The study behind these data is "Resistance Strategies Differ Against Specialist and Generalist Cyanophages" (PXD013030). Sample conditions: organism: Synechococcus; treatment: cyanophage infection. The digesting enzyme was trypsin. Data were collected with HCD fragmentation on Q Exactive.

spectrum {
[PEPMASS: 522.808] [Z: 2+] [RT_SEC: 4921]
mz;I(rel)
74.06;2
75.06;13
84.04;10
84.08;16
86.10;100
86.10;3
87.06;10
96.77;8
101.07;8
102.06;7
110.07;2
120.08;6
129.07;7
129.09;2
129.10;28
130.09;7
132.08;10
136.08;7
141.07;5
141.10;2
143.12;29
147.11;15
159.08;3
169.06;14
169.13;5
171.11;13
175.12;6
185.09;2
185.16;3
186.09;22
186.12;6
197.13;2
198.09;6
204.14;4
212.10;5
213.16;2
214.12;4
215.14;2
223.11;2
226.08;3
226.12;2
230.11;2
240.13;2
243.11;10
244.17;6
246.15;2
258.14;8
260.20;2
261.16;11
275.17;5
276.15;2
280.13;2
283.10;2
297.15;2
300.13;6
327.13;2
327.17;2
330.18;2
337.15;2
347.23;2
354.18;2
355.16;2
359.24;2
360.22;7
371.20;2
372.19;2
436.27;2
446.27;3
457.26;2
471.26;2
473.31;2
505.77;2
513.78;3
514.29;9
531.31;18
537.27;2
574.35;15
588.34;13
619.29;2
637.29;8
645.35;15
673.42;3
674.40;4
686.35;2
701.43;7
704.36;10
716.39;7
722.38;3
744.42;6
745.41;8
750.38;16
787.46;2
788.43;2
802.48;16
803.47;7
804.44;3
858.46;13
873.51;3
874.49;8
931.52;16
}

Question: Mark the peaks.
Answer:
147.11	y1 +K
261.16	y2 +N
360.22	y3 +V
473.31	y4 +I
574.35	y5 +T
673.42	y6 +V
787.46	y7 +N
874.49	y8 +S
931.52	y9 +G
171.11	b2 +IG
258.14	b3 +S
372.19	b4 +N
129.10	y1-H2O
130.09	y1-NH3
457.26	y9-H2O(2+)
240.13	b3-H2O
354.18	b4-H2O
355.16	b4-NH3
143.12	a2
514.29	precursor-NH3(2+)
74.06	imm(T)
84.08	imm(K-NH3)
86.10	imm(L/I)
87.06	imm(N)

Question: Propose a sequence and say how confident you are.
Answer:
1. IGSNVTIVNK	confident, 99%

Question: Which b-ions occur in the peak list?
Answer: b2, b3 and b4.